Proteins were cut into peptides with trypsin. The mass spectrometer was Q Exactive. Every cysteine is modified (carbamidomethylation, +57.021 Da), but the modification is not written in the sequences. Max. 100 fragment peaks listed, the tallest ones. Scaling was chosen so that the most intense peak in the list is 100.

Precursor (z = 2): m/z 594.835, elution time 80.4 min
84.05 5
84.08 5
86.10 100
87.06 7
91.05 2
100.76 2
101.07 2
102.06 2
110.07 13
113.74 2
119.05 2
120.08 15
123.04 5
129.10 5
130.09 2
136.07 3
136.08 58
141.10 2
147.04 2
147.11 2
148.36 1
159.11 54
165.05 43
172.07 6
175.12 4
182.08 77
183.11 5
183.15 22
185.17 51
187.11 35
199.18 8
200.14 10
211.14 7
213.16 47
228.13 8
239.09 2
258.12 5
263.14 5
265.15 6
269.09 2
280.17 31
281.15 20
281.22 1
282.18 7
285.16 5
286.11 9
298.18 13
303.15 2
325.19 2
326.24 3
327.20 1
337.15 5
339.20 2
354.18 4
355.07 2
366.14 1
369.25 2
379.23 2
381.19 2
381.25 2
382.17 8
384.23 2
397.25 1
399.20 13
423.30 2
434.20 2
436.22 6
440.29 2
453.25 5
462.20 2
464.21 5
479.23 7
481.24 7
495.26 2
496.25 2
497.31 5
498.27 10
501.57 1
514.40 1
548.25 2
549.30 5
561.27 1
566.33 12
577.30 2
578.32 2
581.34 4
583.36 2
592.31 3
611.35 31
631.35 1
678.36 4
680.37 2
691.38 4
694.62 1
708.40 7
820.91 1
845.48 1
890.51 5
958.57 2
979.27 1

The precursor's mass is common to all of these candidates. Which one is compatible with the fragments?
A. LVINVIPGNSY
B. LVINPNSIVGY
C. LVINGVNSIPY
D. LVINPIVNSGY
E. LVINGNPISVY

Answer: E

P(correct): 99%
Marked peaks: y(1) 182.08 | y(2) 281.15 | y(5) 578.32 | b(2) 213.16 | b(3) 326.24 | b(4) 440.29 | b(5) 497.31 | b(6) 611.35 | b(7) 708.40 | y(2)-H2O 263.14 | b(7)-NH3 691.38 | b(9)-H2O 890.51 | a(2) 185.17 | a(6) 583.36 | internal-SV-CO 159.11 | internal-NG 172.07 | internal-PI-CO 183.15 | internal-SV 187.11 | internal-IN-CO 200.14 | internal-PI 211.14 | internal-IN 228.13 | internal-PIS-H2O 280.17 | internal-ING 285.16 | internal-NGN 286.11 | internal-PIS 298.18 | internal-NPI 325.19 | internal-VIN 327.20 | internal-VING 384.23 | internal-PISV 397.25 | internal-INGN 399.20 | Imm-L/I 86.10 | Imm-N 87.06 | Imm-Y 136.08